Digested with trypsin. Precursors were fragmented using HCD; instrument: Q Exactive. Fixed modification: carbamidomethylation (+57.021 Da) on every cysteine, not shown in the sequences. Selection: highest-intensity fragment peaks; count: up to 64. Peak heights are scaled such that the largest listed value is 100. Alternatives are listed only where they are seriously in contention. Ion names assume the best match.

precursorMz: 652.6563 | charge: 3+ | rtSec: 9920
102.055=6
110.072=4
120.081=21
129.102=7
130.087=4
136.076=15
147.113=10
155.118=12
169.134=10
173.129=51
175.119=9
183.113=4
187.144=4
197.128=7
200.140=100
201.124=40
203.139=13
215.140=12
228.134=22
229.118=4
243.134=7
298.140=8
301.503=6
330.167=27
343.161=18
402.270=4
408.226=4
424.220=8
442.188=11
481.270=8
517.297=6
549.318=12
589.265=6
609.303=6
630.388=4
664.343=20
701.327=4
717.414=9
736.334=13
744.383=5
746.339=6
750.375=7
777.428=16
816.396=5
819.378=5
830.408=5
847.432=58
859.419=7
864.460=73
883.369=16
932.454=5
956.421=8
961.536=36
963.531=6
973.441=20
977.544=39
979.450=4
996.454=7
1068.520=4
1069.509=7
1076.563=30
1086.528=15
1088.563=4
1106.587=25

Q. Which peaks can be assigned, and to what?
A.
147.113  y1 +K
408.226  y3 +NF
750.375  y7
847.432  y8 +P
424.220  y8^2
589.265  b5
736.334  b6 +F
883.369  b7 +M(ox)
996.454  b8 +I
129.102  y1-H2O
130.087  y1-NH3
830.408  y8-NH3
932.454  b8-CH4SO
102.055  immonium E
120.081  immonium F

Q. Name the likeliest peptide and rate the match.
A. LAM(ox)QEFM(ox)ILPVGADNFK, very high

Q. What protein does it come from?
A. phosphopyruvate hydratase (RCJMB04_24e12, Q5ZIQ4, Gallus gallus), residues 163 to 179 (shared; other genes: 1).

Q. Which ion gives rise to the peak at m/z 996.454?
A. Ion: b8. m/z: 996.454. Corresponds to the first 8 residues (LAMQEFMI), charge 1+.

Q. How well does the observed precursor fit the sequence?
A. The mass error is -3.2 ppm, as the calculated m/z is 652.6584.

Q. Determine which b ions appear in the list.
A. b5, b6, b7 and b8.